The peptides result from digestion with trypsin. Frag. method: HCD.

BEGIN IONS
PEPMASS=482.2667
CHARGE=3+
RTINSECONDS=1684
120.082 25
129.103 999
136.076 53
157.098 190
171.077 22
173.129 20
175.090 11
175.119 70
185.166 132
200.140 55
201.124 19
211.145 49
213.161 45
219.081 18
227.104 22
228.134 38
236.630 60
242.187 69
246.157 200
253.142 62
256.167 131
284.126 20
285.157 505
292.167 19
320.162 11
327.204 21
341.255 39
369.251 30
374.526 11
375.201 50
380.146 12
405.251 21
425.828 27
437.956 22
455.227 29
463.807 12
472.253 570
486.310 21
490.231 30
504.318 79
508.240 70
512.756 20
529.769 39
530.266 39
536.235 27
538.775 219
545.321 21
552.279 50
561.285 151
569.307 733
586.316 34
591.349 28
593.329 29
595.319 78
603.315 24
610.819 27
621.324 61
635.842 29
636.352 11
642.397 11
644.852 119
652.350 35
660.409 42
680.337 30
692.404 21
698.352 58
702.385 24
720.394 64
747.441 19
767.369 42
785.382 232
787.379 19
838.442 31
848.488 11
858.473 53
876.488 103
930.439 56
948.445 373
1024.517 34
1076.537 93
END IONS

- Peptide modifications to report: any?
  No reportable modification.

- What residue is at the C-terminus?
  R, arginine.

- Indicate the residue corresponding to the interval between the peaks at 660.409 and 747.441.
  The step is 87.032; serine (S) has residue mass 87.032 and matches it.

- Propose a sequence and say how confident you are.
  GVVIKYSEPPEAR
Conf.: 0.99

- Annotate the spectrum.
  129.10 → a2
136.08 → imm. Y
157.10 → b2
175.12 → y1
185.17 → int. VI-CO
213.16 → int. VI
227.10 → int. EP
236.63 → y4^2
242.19 → int. IK
246.16 → y2
256.17 → b3
285.16 → y5^2
292.17 → int. KY
341.26 → a4
369.25 → b4
375.20 → y3
380.15 → int. YSE
405.25 → int. IKY
455.23 → y4-NH3
472.25 → y4
504.32 → int. VIKY
508.24 → int. KYSE
529.77 → y9-H2O^2
530.27 → y9-NH3^2
538.78 → y9^2
552.28 → y5-NH3
569.31 → y5
586.32 → y10-H2O^2
595.32 → y10^2
635.84 → b12^2
642.40 → b6-H2O
644.85 → y11^2
660.41 → b6
680.34 → y6-H2O
698.35 → y6
747.44 → b7
767.37 → y7-H2O
785.38 → y7
848.49 → a8
858.47 → b8-H2O
876.49 → b8
930.44 → y8-H2O
948.45 → y8
1076.54 → y9

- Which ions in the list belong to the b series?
  b2, b3, b4, b6, b7, b8 and b12.